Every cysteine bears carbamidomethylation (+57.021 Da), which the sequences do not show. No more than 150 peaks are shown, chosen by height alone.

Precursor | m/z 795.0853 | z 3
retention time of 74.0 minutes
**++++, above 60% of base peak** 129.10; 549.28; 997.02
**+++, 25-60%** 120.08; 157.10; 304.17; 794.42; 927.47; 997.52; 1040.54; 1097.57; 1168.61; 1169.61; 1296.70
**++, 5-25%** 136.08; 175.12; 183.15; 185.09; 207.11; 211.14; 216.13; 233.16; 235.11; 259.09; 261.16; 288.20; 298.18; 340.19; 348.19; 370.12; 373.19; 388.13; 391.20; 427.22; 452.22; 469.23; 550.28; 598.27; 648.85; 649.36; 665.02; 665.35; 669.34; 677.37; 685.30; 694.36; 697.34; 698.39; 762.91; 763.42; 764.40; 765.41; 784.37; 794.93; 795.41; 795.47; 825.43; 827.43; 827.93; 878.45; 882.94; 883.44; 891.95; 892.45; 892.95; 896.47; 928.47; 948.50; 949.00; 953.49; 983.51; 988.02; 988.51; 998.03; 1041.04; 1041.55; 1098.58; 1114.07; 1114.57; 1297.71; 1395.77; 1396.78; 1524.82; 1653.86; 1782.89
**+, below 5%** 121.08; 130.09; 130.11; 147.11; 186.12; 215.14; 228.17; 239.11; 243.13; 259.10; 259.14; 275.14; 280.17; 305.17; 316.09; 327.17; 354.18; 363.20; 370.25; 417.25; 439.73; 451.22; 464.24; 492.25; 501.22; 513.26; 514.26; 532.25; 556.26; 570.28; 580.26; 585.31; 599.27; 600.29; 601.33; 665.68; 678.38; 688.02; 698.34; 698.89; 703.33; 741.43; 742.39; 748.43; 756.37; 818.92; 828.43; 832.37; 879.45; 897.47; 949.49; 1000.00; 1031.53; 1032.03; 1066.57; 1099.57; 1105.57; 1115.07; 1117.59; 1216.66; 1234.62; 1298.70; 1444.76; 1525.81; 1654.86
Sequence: [Carbamyl]-IFSPLEEEVKAGIYSKPGGYR
Reliability: 99%
Not ruled out: -
PTMs: carbamylation on the N-terminus
Formula: C109H167N27O33
Calculated mass: 2382.2220 Da
Share of listed intensity explained: 80%
From protein: Guanylate-binding protein 1 (GBP1, P32455)
Position in protein: 414-434
Measured neutral mass: 2382.234 Da
Order not shown by the fragments: G12-I13, G18-Y20
Explained peaks: 120.08 Imm-F, 121.08 Imm-F 13C, 129.10 a1, 130.11 a1 13C, 136.08 Imm-Y, 157.10 b1, 175.12 y1, 183.15 internal-PL-CO, 185.09 internal-SP, 207.11 internal-FS-CO, 211.14 internal-PL, 215.14 internal-LE-CO, 216.13 internal-SK, 228.17 internal-VK, 235.11 internal-FS, 243.13 internal-LE, 259.09 internal-EE, 275.14 y5 2+, 280.17 internal-SPL-H2O, 298.18 internal-SPL, 304.17 b2, 305.17 b2 13C, 340.19 internal-PLE, 363.20 a3, 370.12 internal-EEE-H2O, 370.25 internal-KAGI, 373.19 b3-H2O, 388.13 internal-EEE, 391.20 b3, 427.22 internal-SPLE, 452.22 y4, 464.24 y8 2+, 469.23 internal-PLEE, 501.22 internal-LEEE, 532.25 y5-NH3, 549.28 y5, 550.28 y5 13C, 598.27 internal-PLEEE, 599.27 internal-PLEEE 13C, 648.85 y12 2+, 649.36 y12 2+ 13C, 665.02 y18 3+, 665.35 y18 3+ 13C, 665.68 y18 3+ 13C2, 677.37 y6, 678.38 y6 13C, 697.34 internal-PLEEEV, 698.34 internal-PLEEEV 13C, 698.39 y13 2+, 698.89 y13 2+ 13C, 762.91 y14 2+, 763.42 y14 2+ 13C, 764.40 y7, 765.41 y7 13C, 818.92 y15-NH3 2+, 827.43 y15 2+, 827.93 y15 2+ 13C, 828.43 y15 2+ 13C2, 882.94 y16-H2O 2+, 883.44 y16-H2O 2+ 13C, 891.95 y16 2+, 892.45 y16 2+ 13C, 892.95 y16 2+ 13C2, 927.47 y8, 928.47 y8 13C, 948.50 y17 2+, 949.00 y17 2+ 13C, 949.49 y17 2+ 13C2, 988.02 y18-H2O 2+, 988.51 y18-NH3 2+, 997.02 y18 2+, 997.52 y18 2+ 13C, 998.03 y18 2+ 13C2, 1031.53 y19-H2O 2+, 1032.03 y19-H2O 2+ 13C, 1097.57 y10, 1098.58 y10 13C, 1099.57 y10 13C2, 1114.07 y20 2+, 1114.57 y20 2+ 13C, 1115.07 y20 2+ 13C2, 1168.61 y11, 1169.61 y11 13C, 1296.70 y12, 1297.71 y12 13C, 1395.77 y13, 1396.78 y13 13C, 1524.82 y14, 1653.86 y15, 1654.86 y15 13C, 1782.89 y16

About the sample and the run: The sample material stems from Homo sapiens. Fragmentation technique: HCD.